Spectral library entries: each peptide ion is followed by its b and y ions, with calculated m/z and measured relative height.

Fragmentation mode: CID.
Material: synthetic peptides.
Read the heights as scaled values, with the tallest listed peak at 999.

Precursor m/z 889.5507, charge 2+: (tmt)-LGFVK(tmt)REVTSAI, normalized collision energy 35
(824.003 999) "b11++"
(644.911 420) "b7++"
(694.445 380) "b8++"
(744.969 380) "b9++"
(788.485 370) "b10++"
(1435.847 220) "y11"
(775.431 200) "y7"
(718.427 150) "y11++"
(547.344 140) "b3"
(580.389 130) "b6++"
(1132.689 130) "y8"
(343.254 120) "b1"
(1003.670 90) "b5"
(1231.757 90) "y9"
(646.413 80) "b4"
(689.916 60) "y10++"
(400.276 50) "b2"
(616.382 50) "y9++"
(566.848 40) "y8++"
(1378.826 40) "y10"
(388.219 30) "y7++"
(1288.814 30) "b7"
(1387.883 30) "b8"
(490.287 20) "y5"
(619.330 20) "y6"
(1488.930 20) "b9"

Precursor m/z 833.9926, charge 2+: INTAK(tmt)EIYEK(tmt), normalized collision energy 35
(720.429 999) "y8++"
(668.382 699) "y3"
(757.477 649) "b5"
(886.520 619) "b6"
(376.276 609) "y1"
(781.466 599) "y4"
(777.451 549) "y9++"
(1291.710 539) "b9"
(669.905 529) "y7++"
(999.604 500) "b7"
(910.508 470) "y5"
(634.387 390) "y6++"
(1162.667 320) "b8"
(505.318 300) "y2"
(1267.766 150) "y6"
(1439.851 80) "y8"
(1338.803 40) "y7"
(329.182 20) "b3"

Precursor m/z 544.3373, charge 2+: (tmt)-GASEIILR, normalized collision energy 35
(800.472 999) "b6"
(514.371 869) "y4"
(574.303 869) "b4"
(687.387 859) "b5"
(913.556 549) "b7"
(801.483 529) "y7"
(175.119 280) "y1"
(730.446 170) "y6"
(445.261 120) "b3"
(358.229 90) "b2"
(401.287 90) "y3"
(287.192 60) "b1"
(288.203 60) "y2"
(643.414 60) "y5"
(365.727 10) "y6++"

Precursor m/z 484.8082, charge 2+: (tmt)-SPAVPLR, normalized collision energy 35
(584.361 999) "b4"
(652.414 869) "y6"
(317.202 450) "b1"
(794.497 400) "b6"
(175.119 310) "y1"
(385.256 140) "y3"
(681.413 60) "b5"
(555.361 40) "y5"
(288.203 20) "y2"
(326.711 20) "y6++"

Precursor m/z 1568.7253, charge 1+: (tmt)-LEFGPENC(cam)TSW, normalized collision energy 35
(1364.635 999) "b10"
(902.482 769) "b6"
(1016.525 729) "b7"
(1277.603 629) "b9"
(1176.556 589) "b8"
(619.365 480) "b3"
(676.387 480) "b4"
(472.297 300) "b2"
(950.367 260) "y8"
(1097.436 250) "y9"
(893.346 210) "y7"
(1226.478 100) "y10"
(773.440 70) "b5"
(667.250 30) "y5"
(553.208 10) "y4"

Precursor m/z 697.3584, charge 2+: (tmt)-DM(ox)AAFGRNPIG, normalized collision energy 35
(554.774 999) "b8++"
(659.842 939) "b10++"
(345.197 839) "b1"
(525.263 779) "y10++"
(497.753 629) "b7++"
(1049.520 559) "y10"
(603.300 450) "b9++"
(613.342 380) "y6"
(634.307 360) "b4"
(902.484 300) "y9"
(760.410 240) "y7"
(781.375 240) "b5"
(831.447 210) "y8"
(563.270 200) "b3"
(400.219 180) "y4"
(556.320 170) "y5"
(286.176 130) "y3"
(492.233 120) "b2"
(994.498 120) "b7"
(838.397 100) "b6"
(416.227 60) "y8++"
(451.746 60) "y9++"
(1108.541 60) "b8"
(307.174 20) "y6++"

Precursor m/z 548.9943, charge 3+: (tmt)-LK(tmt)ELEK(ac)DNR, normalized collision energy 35
(678.911 999) "b7++"
(289.162 210) "y2"
(415.281 70) "b3++"
(536.344 70) "b5++"
(735.932 60) "b8++"
(621.397 50) "b6++"
(651.864 30) "y8++"
(471.823 20) "b4++"
(574.294 20) "y4"
(816.421 20) "y6"
(350.760 10) "b2++"

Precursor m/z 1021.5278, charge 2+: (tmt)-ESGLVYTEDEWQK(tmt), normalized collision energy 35
(819.456 999) "y4"
(1327.637 959) "y8"
(1223.599 929) "b9"
(715.419 879) "b5"
(616.350 809) "b4"
(1164.573 559) "y7"
(878.482 440) "b6"
(690.414 430) "y3"
(503.266 390) "b3"
(1426.705 380) "y9"
(934.483 370) "y5"
(1352.642 340) "b10"
(376.276 230) "y1"
(504.334 220) "y2"
(1063.526 220) "y6"
(1683.843 210) "y12"
(1108.572 200) "b8"
(1666.780 190) "b12"
(359.213 180) "b1"
(446.245 160) "b2"
(979.530 160) "b7"
(1539.789 120) "y10"
(1538.721 110) "b11"
(1596.811 110) "y11"

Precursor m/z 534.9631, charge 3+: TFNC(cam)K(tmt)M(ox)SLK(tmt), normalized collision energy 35
(376.276 999) "y1"
(514.249 642) "b6++"
(677.883 553) "y7++"
(489.360 535) "y2"
(523.197 517) "b4"
(723.427 500) "y4"
(576.392 464) "y3"
(620.862 375) "y6++"
(614.307 303) "b8++"
(440.731 232) "b5++"
(540.846 143) "y5++"
(557.765 143) "b7++"
(249.123 125) "b2"
(362.217 71) "y4++"
(363.166 36) "b3"
(880.455 18) "b5"

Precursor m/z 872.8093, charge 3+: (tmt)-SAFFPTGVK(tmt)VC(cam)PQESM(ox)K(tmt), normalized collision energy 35
(826.965 999) "b11++"
(682.376 749) "b4"
(746.950 749) "b10++"
(840.465 749) "y10++"
(535.308 500) "b3"
(697.416 500) "b9++"
(964.497 500) "y6"
(968.026 500) "y13++"
(1004.042 500) "b14++"
(1041.560 500) "y14++"
(939.521 250) "b13++"
(1115.094 250) "y15++"
(1124.528 250) "y7"